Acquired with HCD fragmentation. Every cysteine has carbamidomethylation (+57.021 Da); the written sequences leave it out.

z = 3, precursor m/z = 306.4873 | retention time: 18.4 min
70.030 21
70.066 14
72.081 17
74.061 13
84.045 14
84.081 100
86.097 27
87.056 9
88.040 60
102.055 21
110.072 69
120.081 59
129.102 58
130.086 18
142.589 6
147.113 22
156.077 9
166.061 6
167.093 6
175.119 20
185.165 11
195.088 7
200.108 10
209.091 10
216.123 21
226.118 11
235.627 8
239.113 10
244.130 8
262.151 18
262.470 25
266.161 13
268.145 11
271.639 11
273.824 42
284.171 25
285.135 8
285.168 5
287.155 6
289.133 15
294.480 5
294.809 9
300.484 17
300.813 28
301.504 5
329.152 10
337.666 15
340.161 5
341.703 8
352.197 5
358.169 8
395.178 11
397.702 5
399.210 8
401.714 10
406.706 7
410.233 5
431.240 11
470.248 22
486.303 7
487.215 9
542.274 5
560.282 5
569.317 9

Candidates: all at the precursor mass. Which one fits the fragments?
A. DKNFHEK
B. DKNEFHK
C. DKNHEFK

Option: B; peptide: DKNEFHK.

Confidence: very strong, 99%
Peak identities:
84.081  immonium K-NH3
110.072  immonium H
88.040  a1
120.081  immonium F
129.102  y1-H2O
300.813  parent-NH3³⁺
284.171  y2
147.113  y1
102.055  immonium E
216.123  y3²⁺
130.086  y1-NH3
300.484  parent-H2O³⁺
337.666  y5²⁺
84.045  immonium E-H2O
266.161  y2-H2O
74.061  y1²⁺
226.118  b2-H2O
268.145  y6³⁺
431.240  y3
271.639  y4-H2O²⁺
401.714  y6²⁺
329.152  y5-NH3²⁺
87.056  immonium N
487.215  b4
358.169  b3
285.135  internal-FH
244.130  b2
142.589  y2²⁺
560.282  y4
542.274  y4-H2O
340.161  b3-H2O